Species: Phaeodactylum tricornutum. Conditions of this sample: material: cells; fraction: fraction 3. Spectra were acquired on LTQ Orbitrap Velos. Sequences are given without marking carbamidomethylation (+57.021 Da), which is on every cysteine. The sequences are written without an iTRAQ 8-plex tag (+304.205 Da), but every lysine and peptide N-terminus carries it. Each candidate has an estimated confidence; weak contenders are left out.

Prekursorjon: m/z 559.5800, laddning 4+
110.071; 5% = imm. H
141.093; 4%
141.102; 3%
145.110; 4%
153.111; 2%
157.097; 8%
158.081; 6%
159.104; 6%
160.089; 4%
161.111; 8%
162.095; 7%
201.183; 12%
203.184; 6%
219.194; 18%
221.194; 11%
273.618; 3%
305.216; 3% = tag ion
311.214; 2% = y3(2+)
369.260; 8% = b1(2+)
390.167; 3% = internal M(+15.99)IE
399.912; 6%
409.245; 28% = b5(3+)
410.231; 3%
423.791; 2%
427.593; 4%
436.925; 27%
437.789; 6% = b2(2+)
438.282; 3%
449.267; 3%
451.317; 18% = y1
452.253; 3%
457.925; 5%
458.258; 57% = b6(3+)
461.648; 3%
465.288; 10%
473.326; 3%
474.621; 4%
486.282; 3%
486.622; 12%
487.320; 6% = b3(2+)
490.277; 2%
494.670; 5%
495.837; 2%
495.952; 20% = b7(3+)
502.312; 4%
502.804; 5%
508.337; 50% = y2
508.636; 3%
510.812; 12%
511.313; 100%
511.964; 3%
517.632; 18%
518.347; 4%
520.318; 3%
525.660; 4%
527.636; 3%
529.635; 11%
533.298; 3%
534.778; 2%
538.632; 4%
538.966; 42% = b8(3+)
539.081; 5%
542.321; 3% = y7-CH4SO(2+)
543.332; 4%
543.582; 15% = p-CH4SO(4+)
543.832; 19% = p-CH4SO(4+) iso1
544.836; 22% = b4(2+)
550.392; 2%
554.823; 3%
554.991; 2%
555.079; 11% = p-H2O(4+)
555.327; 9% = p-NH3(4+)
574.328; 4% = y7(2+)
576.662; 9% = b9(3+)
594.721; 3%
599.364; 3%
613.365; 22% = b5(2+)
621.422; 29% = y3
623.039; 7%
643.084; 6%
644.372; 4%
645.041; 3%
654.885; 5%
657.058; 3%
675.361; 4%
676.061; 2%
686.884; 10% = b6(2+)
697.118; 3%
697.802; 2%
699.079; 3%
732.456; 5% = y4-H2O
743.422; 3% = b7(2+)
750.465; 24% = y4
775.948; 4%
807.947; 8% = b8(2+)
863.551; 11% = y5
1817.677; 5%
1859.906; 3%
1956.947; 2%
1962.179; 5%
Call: KHVDHM(+15.99)IELGK, probability 99%
Chemical formula: C78[13C]21H167N26[15N]3O26S; Calculated mass: 2234.2973 Da; Backbone bonds with an ion: 10 of 10; Neutral mass: 2234.291 Da; Residues the ladder does not order: none